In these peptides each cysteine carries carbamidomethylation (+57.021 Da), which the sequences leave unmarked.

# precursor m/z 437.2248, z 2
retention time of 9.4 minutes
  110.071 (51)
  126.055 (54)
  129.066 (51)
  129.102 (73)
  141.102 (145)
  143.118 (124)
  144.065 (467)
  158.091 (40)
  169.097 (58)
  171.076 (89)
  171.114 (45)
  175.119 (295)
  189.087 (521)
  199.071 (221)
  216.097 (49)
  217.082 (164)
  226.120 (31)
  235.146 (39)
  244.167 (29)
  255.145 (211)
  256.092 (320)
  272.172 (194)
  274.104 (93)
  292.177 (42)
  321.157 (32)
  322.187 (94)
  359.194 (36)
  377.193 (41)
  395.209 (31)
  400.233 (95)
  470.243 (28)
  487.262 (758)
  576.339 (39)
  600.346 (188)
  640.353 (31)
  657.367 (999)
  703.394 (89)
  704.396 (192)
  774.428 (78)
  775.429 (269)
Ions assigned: {"y1+": 175.119, "y2+": 272.172, "y3+": 400.233, "y4+": 487.262, "y5+": 600.346, "y6+": 657.367, "b2+": 217.082, "b3+": 274.104, "y1-NH3+": 158.091, "y2-NH3+": 255.145, "b2-H2O+": 199.071, "b3-H2O+": 256.092, "a2+": 189.087, "int. GL-CO": 143.118, "int. GL": 171.114, "int. SQ": 216.097, "int. QP": 226.120, "int. TGLS": 359.194}
Peptide call: DTGLSQPR
Posterior probability: 0.99
Mods: none
Error: -0.2 ppm
Cleavages seen: 6 of 7
Organism: Homo sapiens
Order not shown by the fragments: D1-T2

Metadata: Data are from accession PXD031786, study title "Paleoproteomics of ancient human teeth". Biological source: Homo sapiens. Sample details: material: ancient tooth. Protease: trypsin. Instrument = Orbitrap Exploris 480.